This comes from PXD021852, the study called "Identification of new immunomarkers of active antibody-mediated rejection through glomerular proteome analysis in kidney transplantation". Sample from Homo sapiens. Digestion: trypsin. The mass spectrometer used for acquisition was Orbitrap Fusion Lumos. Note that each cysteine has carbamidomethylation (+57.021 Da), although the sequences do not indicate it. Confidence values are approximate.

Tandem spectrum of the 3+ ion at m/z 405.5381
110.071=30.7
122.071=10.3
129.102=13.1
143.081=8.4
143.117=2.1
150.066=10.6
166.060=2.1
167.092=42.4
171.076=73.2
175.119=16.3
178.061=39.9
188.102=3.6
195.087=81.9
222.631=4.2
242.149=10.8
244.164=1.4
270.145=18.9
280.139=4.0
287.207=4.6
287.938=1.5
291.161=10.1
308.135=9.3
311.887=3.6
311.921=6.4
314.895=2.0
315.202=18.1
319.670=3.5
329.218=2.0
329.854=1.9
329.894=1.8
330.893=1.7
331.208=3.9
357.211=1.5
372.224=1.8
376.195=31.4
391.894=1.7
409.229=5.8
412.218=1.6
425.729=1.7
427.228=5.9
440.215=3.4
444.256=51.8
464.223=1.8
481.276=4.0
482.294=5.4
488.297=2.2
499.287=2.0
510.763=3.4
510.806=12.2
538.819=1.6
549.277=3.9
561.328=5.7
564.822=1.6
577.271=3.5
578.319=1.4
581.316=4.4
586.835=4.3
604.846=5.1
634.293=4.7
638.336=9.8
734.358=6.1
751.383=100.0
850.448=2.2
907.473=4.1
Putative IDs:
1. GHP[+15.9949]GVP[+15.9949]GHP[+15.9949]GVR: 90%
Elemental formula: C51H79N19O16
Calculated monoisotopic mass: 1213.5952 Da
Error: -2.3 ppm
Matched intensity: 74%
Backbone bonds with an ion: 9 of 11
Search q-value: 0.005
Source protein: Collagen alpha-4(IV) chain (COL4A4, P53420)
Residues: 642-653
Taxon: Homo sapiens
Residues whose order the peaks leave open: G1-H2, G10-V11
Peak labels:
110.071=30.7 = H immonium
122.071=10.3 = n/a
129.102=13.1 = n/a
143.081=8.4 = internal-P[+15.9949]G-28
143.117=2.1 = n/a
150.066=10.6 = n/a
166.060=2.1 = n/a
167.092=42.4 = a2
171.076=73.2 = internal-P[+15.9949]G
175.119=16.3 = y1
178.061=39.9 = n/a
188.102=3.6 = n/a
195.087=81.9 = b2
222.631=4.2 = y4^2
242.149=10.8 = n/a
244.164=1.4 = n/a
270.145=18.9 = internal-P[+15.9949]GV
280.139=4.0 = a3
287.207=4.6 = n/a
287.938=1.5 = n/a
291.161=10.1 = y5^2
308.135=9.3 = b3
311.887=3.6 = n/a
311.921=6.4 = n/a
314.895=2.0 = n/a
315.202=18.1 = n/a
319.670=3.5 = y6^2
329.218=2.0 = n/a
329.854=1.9 = n/a
329.894=1.8 = n/a
330.893=1.7 = n/a
331.208=3.9 = y3
357.211=1.5 = n/a
372.224=1.8 = n/a
376.195=31.4 = y7^2
391.894=1.7 = n/a
409.229=5.8 = n/a
412.218=1.6 = n/a
425.729=1.7 = y8^2
427.228=5.9 = y4-17
440.215=3.4 = internal-P[+15.9949]GVP[+15.9949]G
444.256=51.8 = y4
464.223=1.8 = b5
481.276=4.0 = n/a
482.294=5.4 = n/a
488.297=2.2 = n/a
499.287=2.0 = n/a
510.763=3.4 = y10^2
510.806=12.2 = n/a
538.819=1.6 = n/a
549.277=3.9 = a6
561.328=5.7 = n/a
564.822=1.6 = n/a
577.271=3.5 = b6
578.319=1.4 = n/a
581.316=4.4 = y5
586.835=4.3 = n/a
604.846=5.1 = n/a
634.293=4.7 = b7
638.336=9.8 = y6
734.358=6.1 = y7-17
751.383=100.0 = y7
850.448=2.2 = y8
907.473=4.1 = y9